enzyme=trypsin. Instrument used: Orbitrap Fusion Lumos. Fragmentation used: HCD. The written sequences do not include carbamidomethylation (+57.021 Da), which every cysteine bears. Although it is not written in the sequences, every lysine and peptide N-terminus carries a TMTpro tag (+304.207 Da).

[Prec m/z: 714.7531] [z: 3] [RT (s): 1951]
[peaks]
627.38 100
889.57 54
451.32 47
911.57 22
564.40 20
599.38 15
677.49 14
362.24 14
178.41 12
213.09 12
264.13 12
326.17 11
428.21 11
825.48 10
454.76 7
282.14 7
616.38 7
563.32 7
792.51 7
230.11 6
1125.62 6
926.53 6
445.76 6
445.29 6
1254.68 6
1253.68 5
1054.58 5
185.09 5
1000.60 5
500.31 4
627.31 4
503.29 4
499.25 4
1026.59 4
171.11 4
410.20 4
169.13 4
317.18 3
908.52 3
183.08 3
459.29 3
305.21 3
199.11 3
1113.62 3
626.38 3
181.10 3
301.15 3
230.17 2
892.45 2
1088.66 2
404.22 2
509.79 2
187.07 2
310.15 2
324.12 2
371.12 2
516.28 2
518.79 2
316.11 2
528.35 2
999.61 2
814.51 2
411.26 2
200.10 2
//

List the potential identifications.
GPPAPTTQAQPDLIK, 99%

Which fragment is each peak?
451.32 (y1) | 564.40 (y2) | 677.49 (y3) | 792.51 (y4) | 889.57 (y5) | 445.29 (y5 2+) | 1088.66 (y7) | 362.24 (b1) | 459.29 (b2) | 627.38 (b4) | 825.48 (b6) | 926.53 (b7) | 1054.58 (b8) | 1125.62 (b9) | 1253.68 (b10) | 999.61 (y6-H2O) | 1000.60 (y6-NH3) | 500.31 (y6-H2O 2+) | 908.52 (b7-H2O) | 528.35 (a3) | 599.38 (a4) | 1026.59 (a8) | 171.11 (internal-PT-CO) | 181.10 (internal-PT-H2O) | 185.09 (internal-PD-CO) | 199.11 (internal-PT) | 200.10 (internal-QA) | 213.09 (internal-PD) | 230.11 (internal-TQ) | 301.15 (internal-TQA) | 326.17 (internal-PDL) | 428.21 (internal-PTTQ) | 499.25 (internal-PTTQA) | 627.31 (internal-PTTQAQ) | 305.21 (tag ion) | 1254.68 (b10 isotope)

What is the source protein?
Integrator complex subunit 6 (INTS6, Q9UL03), residues 681 to 695.

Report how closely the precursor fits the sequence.
The computed m/z is 714.7520; the error is therefore +1.5 ppm.

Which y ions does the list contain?
y1, y2, y3, y4, y5 and y7.